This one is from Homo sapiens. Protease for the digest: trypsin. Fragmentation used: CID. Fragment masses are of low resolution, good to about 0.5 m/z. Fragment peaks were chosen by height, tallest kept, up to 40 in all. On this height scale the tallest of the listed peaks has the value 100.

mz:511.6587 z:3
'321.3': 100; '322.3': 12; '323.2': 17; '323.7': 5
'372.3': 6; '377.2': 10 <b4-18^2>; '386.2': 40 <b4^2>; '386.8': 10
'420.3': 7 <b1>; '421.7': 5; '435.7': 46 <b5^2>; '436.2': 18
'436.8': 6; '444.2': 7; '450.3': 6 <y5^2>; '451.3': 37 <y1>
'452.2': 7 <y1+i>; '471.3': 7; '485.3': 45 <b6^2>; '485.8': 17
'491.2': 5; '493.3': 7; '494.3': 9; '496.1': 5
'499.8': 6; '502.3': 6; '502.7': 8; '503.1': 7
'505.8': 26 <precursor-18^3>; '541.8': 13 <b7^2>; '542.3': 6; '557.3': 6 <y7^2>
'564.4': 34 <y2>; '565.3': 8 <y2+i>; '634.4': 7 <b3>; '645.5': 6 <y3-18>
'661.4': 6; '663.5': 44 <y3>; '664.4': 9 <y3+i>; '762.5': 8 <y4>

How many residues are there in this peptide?
Residues: 8.

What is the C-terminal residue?
Residue: lysine (K).

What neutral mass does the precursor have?
1531.954 Da, found by subtracting 1.00728 from the m/z and multiplying the difference by 3.

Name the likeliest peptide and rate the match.
[+304.2071]-DITHVVLK[+304.2071]
Assignment confidence: 0.99
Also possible: none

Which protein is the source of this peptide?
Non-receptor tyrosine-protein kinase TYK2 (TYK2, P29597), residues 382 to 389.

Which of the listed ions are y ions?
y1, y2, y3, y4, y5 and y7.